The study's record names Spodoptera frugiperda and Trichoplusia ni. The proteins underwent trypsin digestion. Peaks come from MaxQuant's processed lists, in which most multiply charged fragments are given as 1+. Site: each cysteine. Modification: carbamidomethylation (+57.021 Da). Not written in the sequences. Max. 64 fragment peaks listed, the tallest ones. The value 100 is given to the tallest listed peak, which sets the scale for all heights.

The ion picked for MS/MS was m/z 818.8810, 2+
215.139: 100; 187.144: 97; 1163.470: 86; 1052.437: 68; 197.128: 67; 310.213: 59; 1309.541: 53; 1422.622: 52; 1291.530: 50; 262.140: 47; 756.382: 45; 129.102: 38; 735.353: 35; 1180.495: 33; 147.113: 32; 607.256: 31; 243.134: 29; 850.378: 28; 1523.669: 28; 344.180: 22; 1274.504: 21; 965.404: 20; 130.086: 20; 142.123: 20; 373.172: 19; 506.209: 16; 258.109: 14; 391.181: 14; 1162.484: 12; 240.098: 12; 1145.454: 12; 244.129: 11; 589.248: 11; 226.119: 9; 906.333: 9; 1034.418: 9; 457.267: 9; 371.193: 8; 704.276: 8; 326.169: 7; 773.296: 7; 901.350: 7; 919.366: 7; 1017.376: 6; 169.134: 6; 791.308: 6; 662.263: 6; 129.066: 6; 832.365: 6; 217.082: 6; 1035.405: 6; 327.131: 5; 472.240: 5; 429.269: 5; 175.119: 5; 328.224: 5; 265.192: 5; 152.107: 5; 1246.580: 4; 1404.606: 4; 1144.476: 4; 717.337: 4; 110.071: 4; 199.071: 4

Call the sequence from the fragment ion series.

The neutral mass is 1635.747 Da for the 2+ precursor at m/z 818.8810.

For the y series, read from the C-terminus and start from water plus a proton (19.018):
y1 147.113: +128.095 = K
y2 262.140: +115.027 = D
y3 391.181: +129.041 = E
y4 506.209: +115.028 = D
y5 607.256: +101.047 = T
y6 735.353: +128.097 = K
y7 850.378: +115.025 = D
y8 965.404: +115.026 = D
y9 1052.437: +87.033 = S
y10 1180.495: +128.058 = Q
y11 1309.541: +129.046 = E
y12 1422.622: +113.081 = L/I
y13 1523.669: +101.047 = T
Delta (MH+ - last y): 113.09 = L/I

b series, N-terminal residue first, counted from a proton (1.007):
b2 215.139: +214.132 = a gap that could be L/I + T
b3 328.224: +113.085 = L/I
b4 457.267: +129.043 = E
b ion 1246.580: +789.313 = a gap (residues unknown)
Gap from the last b ion to MH+ - H2O: 372.16 = perhaps W + W

Answer: the peptide is ITLEQSDDKTDEDK, with calculated mass 1635.748 Da. Telling L from I takes more than these masses.

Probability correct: 0.99
Ions assigned: 215.139 = b2; 187.144 = a2; 1163.470 = y10-NH3; 1052.437 = y9; 197.128 = b2-H2O; 310.213 = b3-H2O; 1309.541 = y11; 1422.622 = y12; 1291.530 = y11-H2O; 262.140 = y2; 129.102 = y1-H2O; 735.353 = y6; 1180.495 = y10; 147.113 = y1; 607.256 = y5; 243.134 = int. LE; 850.378 = y7; 1523.669 = y13; 344.180 = int. TLE; 965.404 = y8; 130.086 = y1-NH3; 373.172 = y3-H2O; 506.209 = y4; 258.109 = int. EQ; 391.181 = y3; 1162.484 = y10-H2O; 240.098 = int. EQ-H2O; 244.129 = y2-H2O; 589.248 = y5-H2O; 1034.418 = y9-H2O; 457.267 = b4; 371.193 = int. LEQ; 326.169 = int. TLE-H2O; 832.365 = y7-H2O; 217.082 = int. TD; 1035.405 = y9-NH3; 472.240 = int. TLEQ; 429.269 = a4; 328.224 = b3; 1246.580 = b11; 1404.606 = y12-H2O; 717.337 = y6-H2O; 199.071 = int. TD-H2O